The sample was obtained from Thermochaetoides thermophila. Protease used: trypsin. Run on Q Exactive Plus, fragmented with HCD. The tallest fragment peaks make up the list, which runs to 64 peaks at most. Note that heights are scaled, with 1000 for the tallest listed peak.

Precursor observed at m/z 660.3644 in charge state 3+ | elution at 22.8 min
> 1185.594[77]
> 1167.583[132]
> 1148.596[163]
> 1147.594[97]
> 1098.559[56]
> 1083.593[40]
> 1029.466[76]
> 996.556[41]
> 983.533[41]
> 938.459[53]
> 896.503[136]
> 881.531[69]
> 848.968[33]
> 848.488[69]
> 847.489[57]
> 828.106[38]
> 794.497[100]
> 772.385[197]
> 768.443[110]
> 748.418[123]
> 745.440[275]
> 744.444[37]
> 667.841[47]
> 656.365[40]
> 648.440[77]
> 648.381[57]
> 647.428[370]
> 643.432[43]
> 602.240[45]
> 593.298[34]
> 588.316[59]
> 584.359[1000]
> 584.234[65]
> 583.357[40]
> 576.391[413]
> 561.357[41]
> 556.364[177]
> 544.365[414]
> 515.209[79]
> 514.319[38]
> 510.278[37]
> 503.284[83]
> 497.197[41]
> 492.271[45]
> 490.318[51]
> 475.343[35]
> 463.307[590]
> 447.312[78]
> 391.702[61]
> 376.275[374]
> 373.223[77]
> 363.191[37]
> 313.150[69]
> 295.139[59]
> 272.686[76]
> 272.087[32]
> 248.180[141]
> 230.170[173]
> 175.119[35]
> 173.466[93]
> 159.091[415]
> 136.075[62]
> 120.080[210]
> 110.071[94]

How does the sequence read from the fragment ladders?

The precursor at m/z 660.3644, charge 3+, has a neutral mass of 1978.071 Da.

Start at 19.018 (water plus a proton) and follow the y series from the C-terminus:
y1 376.275: +357.257 = K(+229.16)
y2 463.307: +87.032 = S
y3 576.391: +113.084 = L/I
y4 647.428: +71.037 = A
y5 794.497: +147.069 = F
y6 881.531: +87.034 = S
y7 996.556: +115.025 = D
y8 1083.593: +87.037 = S
Intact peptide (MH+) less the final y ion: 895.49 = a gap that this step does not resolve

b series, N-terminal residue first, counted from a proton (1.007):
b? 584.359: +583.352 = a gap that this step does not resolve
b? 768.443: +184.084 = a gap consistent with P + S
b? 896.503: +128.060 = Q
b? 983.533: +87.030 = S
b? 1098.559: +115.026 = D
b? 1185.594: +87.035 = S

These steps get as far as [gap 583.352][gap 184.084]QSDSFALSK(tmt), leaving the gaps open. L stands for leucine or isoleucine, which have the same mass.

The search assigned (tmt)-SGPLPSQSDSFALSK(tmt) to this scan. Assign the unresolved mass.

- (tmt)-SGPL: calculated 583.353, observed 583.352
- PS: calculated 184.085, observed 184.084
The peptide's calculated mass is 1978.078 Da.

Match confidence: firm, 99%
Marked peaks:
- y1, 376.275
- y2, 463.307
- y3, 576.391
- y4, 647.428
- y5, 794.497
- y6, 881.531
- y7, 996.556
- y8, 1083.593
- b4, 584.359
- b6, 768.443
- b7, 896.503
- b8, 983.533
- b9, 1098.559
- b10, 1185.594
- b10-H2O, 1167.583
- a4, 556.364
- internal PSQ-H2O, 295.139
- internal PSQ, 313.150
- internal PSQSD, 515.209
- internal PSQSDS, 602.240
- F immonium, 120.080
- cleaved tag, 230.170
Probably mixed in: (tmt)-QGVAYVNGEWVPAK(tmt) (3+), giving y2 447.312, b3 514.319, y3 544.365, y4 643.432, b5 748.418, b6 847.489, b9 1147.594